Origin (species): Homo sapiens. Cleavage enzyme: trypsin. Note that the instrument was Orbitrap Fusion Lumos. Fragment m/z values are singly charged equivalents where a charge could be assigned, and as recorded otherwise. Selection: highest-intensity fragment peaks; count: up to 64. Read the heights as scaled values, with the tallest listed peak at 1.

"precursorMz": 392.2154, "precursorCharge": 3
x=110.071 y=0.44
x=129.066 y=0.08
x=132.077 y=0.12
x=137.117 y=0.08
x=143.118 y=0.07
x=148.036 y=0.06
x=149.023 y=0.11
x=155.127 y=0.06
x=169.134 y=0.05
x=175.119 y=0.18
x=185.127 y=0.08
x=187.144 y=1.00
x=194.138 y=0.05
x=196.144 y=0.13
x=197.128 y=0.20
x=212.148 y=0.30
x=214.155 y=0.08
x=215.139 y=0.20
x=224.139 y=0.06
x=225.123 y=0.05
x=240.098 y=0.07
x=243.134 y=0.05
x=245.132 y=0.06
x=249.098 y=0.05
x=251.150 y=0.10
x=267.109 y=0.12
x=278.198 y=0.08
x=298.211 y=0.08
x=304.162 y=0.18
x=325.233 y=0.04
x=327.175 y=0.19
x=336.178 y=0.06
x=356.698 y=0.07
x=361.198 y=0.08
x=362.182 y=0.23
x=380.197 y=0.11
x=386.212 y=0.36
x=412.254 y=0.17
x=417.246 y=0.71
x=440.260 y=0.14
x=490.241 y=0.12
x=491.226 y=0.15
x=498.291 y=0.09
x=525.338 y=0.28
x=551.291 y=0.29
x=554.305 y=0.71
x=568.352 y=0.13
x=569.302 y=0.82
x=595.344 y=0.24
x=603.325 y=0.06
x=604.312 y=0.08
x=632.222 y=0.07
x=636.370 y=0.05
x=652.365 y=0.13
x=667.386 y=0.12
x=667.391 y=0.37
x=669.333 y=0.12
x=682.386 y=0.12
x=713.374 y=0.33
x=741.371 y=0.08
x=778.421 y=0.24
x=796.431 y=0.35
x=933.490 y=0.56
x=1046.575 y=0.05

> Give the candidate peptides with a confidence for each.
QLHELHLER (confidence 99%)

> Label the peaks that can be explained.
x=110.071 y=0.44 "immonium H"
x=129.066 y=0.08 "unknown"
x=132.077 y=0.12 "unknown"
x=137.117 y=0.08 "unknown"
x=143.118 y=0.07 "unknown"
x=148.036 y=0.06 "unknown"
x=149.023 y=0.11 "unknown"
x=155.127 y=0.06 "unknown"
x=169.134 y=0.05 "unknown"
x=175.119 y=0.18 "y1"
x=185.127 y=0.08 "unknown"
x=187.144 y=1.00 "unknown"
x=194.138 y=0.05 "unknown"
x=196.144 y=0.13 "unknown"
x=197.128 y=0.20 "unknown"
x=212.148 y=0.30 "unknown"
x=214.155 y=0.08 "a2"
x=215.139 y=0.20 "int. EL-CO"
x=224.139 y=0.06 "b2-H2O"
x=225.123 y=0.05 "b2-NH3"
x=240.098 y=0.07 "unknown"
x=243.134 y=0.05 "int. EL"
x=245.132 y=0.06 "unknown"
x=249.098 y=0.05 "int. HE-H2O"
x=251.150 y=0.10 "int. LH"
x=267.109 y=0.12 "int. HE"
x=278.198 y=0.08 "unknown"
x=298.211 y=0.08 "unknown"
x=304.162 y=0.18 "y2"
x=325.233 y=0.04 "unknown"
x=327.175 y=0.19 "unknown"
x=336.178 y=0.06 "unknown"
x=356.698 y=0.07 "unknown"
x=361.198 y=0.08 "b3-H2O"
x=362.182 y=0.23 "b3-NH3"
x=380.197 y=0.11 "unknown"
x=386.212 y=0.36 "precursor-H2O 3+"
x=412.254 y=0.17 "unknown"
x=417.246 y=0.71 "y3"
x=440.260 y=0.14 "unknown"
x=490.241 y=0.12 "b4-H2O"
x=491.226 y=0.15 "b4-NH3"
x=498.291 y=0.09 "unknown"
x=525.338 y=0.28 "unknown"
x=551.291 y=0.29 "unknown"
x=554.305 y=0.71 "y4"
x=568.352 y=0.13 "unknown"
x=569.302 y=0.82 "unknown"
x=595.344 y=0.24 "unknown"
x=603.325 y=0.06 "b5-H2O"
x=604.312 y=0.08 "b5-NH3"
x=632.222 y=0.07 "unknown"
x=636.370 y=0.05 "unknown"
x=652.365 y=0.13 "unknown"
x=667.386 y=0.12 "unknown"
x=667.391 y=0.37 "y5"
x=669.333 y=0.12 "unknown"
x=682.386 y=0.12 "unknown"
x=713.374 y=0.33 "unknown"
x=741.371 y=0.08 "b6-NH3"
x=778.421 y=0.24 "y6-H2O"
x=796.431 y=0.35 "y6"
x=933.490 y=0.56 "y7"
x=1046.575 y=0.05 "y8"

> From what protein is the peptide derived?
Unconventional myosin-Ig (MYO1G, B0I1T2), residues 215 to 223.

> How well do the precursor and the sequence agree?
Since the calculated m/z is 392.2158, the error works out to -0.9 ppm.